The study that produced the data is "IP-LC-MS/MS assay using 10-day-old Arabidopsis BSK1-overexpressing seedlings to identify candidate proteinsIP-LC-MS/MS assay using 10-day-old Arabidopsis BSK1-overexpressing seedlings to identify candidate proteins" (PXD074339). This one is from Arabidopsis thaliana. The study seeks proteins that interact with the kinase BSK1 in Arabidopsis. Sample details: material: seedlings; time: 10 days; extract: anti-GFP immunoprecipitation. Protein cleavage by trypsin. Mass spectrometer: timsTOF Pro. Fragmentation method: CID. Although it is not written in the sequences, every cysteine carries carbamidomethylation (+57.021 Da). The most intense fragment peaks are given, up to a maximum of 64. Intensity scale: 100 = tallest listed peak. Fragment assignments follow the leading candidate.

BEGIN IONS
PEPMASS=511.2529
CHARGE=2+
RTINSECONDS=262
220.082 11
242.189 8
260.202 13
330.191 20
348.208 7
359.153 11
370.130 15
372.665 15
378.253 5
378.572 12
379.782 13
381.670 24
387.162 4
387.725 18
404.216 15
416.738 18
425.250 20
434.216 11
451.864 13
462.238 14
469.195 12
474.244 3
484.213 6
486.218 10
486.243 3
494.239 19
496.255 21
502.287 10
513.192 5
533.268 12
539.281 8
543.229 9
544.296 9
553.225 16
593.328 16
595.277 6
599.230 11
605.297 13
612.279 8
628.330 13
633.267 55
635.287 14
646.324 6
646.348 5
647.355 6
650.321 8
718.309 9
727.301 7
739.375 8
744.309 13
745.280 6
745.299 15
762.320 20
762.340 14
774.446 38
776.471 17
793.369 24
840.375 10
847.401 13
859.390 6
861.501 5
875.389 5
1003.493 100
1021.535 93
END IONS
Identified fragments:
b5 633.267
y6 774.446
b6^2 381.670
b6 762.320
y6^2 387.725
y2 260.202
y5-18 628.330
b6-18 744.309
a2 220.082
b4-18 486.218
y2-18 242.189
b6-17 745.280
y5 646.348
b7 875.389
Best candidate: CSKQEELK
Chance of being right: 0.95
Other contenders: -
Molecular formula: C41H72N12O16S
Calculated mass: 1020.4910 Da
Mass error: +0.2 ppm
Explained intensity: 25%
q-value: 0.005
Measured neutral mass: 1020.491 Da